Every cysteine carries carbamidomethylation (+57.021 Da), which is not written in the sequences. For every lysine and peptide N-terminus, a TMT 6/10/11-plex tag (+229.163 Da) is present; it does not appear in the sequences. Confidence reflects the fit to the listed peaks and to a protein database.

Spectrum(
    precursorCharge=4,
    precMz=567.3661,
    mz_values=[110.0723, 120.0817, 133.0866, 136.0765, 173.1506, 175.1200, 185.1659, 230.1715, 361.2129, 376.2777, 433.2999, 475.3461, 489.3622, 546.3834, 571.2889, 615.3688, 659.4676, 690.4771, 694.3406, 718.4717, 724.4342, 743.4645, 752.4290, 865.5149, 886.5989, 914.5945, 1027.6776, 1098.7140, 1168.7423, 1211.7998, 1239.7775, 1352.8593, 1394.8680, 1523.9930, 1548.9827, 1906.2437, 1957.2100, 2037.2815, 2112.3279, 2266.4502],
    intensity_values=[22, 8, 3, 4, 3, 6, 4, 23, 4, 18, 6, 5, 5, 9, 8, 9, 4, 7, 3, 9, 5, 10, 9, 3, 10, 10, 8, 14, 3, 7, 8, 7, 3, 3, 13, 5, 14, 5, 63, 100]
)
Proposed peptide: MKPVIALVGRPNVGK
Probability correct: 0.99
Molecular formula: C95[13C]12H187N24[15N]3O23S; Calculated mass: 2265.4327 Da; Intensity explained: 57%; Protein match: GTPase Der (der, Q0K966); Position in protein: 10-24; Organism: Cupriavidus necator; Precursor neutral mass: 2265.435 Da
Ions assigned: y1 at 376.2777, y2 at 433.2999, y5 at 743.4645, y9 at 1168.7423, y10 at 1239.7775, y11 at 1352.8593, y13 at 1548.9827, y14 at 1906.2437, b1 at 361.2129, b2 at 718.4717, b4 at 914.5945, b5 at 1027.6776, b6 at 1098.7140, b7 at 1211.7998, b10 at 1523.9930, a2 at 690.4771, a4 at 886.5989, prec at 2266.4502, tag ion at 230.1715

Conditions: Taxonomy: Cupriavidus necator H16. Cells lysed in urea or heated over a 30–100 °C gradient then lysed; tryptic digestion, TMT-10plex labelling for thermal profiling; nano-LC C18, 300 min gradient; Q Exactive positive mode, top-12 DDA HCD; MaxQuant search. Conditions of this sample: strain: H16; material: cells. The sample was digested using trypsin. Tandem mass spectra were obtained on Q Exactive. These are deconvoluted peaks, so an ion of higher charge, the precursor included, can appear at its 1+ m/z.